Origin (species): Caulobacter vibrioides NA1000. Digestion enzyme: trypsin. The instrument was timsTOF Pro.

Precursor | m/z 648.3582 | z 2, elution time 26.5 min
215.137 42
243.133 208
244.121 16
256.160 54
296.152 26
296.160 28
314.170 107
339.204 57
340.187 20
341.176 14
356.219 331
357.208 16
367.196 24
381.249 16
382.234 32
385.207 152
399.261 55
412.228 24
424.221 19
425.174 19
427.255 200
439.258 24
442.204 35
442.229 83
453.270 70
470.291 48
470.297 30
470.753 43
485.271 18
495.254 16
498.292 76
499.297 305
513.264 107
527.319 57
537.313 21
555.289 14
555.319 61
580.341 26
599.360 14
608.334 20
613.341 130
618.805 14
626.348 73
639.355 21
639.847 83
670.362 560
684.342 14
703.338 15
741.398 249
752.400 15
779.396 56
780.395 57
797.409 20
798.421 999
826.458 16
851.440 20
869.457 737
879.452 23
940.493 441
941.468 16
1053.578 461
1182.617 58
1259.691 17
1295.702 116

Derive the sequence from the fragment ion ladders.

The precursor at m/z 648.3582 with charge 2+ has a neutral mass of 1294.702 Da.

The y series goes from the C-terminus, and its starting value is water plus a proton (19.018):
y? 499.297: +480.279 = residues not identified by this step
y? 613.341: +114.044 = N
y? 670.362: +57.021 = G
y? 741.398: +71.036 = A
y? 798.421: +57.023 = G
y? 869.457: +71.036 = A
y? 940.493: +71.036 = A
y? 1053.578: +113.085 = L/I
y? 1182.617: +129.039 = E
Remaining mass between the last y ion and MH+: 113.09 = L/I

b series, read from the N-terminus, starting from a proton (1.007):
b2 243.133: +242.126 = a gap consistent with E + L/I, or K + N
b3 356.219: +113.086 = L/I
b4 427.255: +71.036 = A
b5 498.292: +71.037 = A
b6 555.319: +57.027 = G
b7 626.348: +71.029 = A
b9 797.409: +171.061 = a gap consistent with G + N
MH+ less water exceeds the last b ion by 480.29, corresponding to residues not identified by this step

That gives LELAAGAGN<gap 480.279>; these steps do not settle the rest. Any L could be I.

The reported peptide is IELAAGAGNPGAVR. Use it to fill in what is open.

PGAVR accounts for the 480.279 gap (calc. 480.281).
Whole peptide: calculated 1294.699 Da, measured 1294.702.

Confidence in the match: 99%
Fragment ions:
- 499.297: y5
- 613.341: y6
- 670.362: y7
- 741.398: y8
- 798.421: y9
- 869.457: y10
- 940.493: y11
- 470.753: y11²⁺
- 1053.578: y12
- 1182.617: y13
- 243.133: b2
- 356.219: b3
- 427.255: b4
- 498.292: b5
- 555.319: b6
- 626.348: b7
- 797.409: b9
- 608.334: b7-H2O
- 779.396: b9-H2O
- 780.395: b9-NH3
- 215.137: a2
- 399.261: a4
- 470.297: a5
- 527.319: a6
- 639.355: p-H2O²⁺
- 639.847: p-NH3²⁺
- 1295.702: p
- 296.160: ELA-H2O internal
- 314.170: ELA internal
- 385.207: ELAA internal